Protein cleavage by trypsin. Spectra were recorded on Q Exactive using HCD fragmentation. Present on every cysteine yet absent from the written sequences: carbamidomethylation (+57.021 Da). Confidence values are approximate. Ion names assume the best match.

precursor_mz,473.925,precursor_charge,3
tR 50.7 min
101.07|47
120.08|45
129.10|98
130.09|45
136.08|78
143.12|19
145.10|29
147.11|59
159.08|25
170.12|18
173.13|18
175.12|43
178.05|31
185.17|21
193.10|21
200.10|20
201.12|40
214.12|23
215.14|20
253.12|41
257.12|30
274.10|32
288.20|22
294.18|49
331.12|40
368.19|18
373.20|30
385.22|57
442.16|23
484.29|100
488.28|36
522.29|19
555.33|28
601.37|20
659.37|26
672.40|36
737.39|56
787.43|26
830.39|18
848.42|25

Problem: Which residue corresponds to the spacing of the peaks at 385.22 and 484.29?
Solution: Subtraction gives 99.07, which matches the residue mass of valine (V) (99.07).

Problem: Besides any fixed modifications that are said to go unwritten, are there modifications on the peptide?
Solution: No reportable modification.

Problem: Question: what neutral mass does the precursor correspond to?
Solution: By the relation M = (m/z − 1.00728) × 3, M is 1418.753 Da.

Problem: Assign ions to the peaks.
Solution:
* 147.11 = y1
* 294.18 = y2
* 522.29 = y4
* 737.39 = y6
* 385.22 = b4
* 484.29 = b5
* 555.33 = b6
* 129.10 = y1-18
* 130.09 = y1-17
* 848.42 = y7-17
* 368.19 = b4-17
* 257.12 = int. NAA
* 331.12 = int. TND
* 101.07 = immonium Q
* 120.08 = immonium F

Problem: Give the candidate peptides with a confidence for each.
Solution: KNAAVAQTNDIFK [0.99]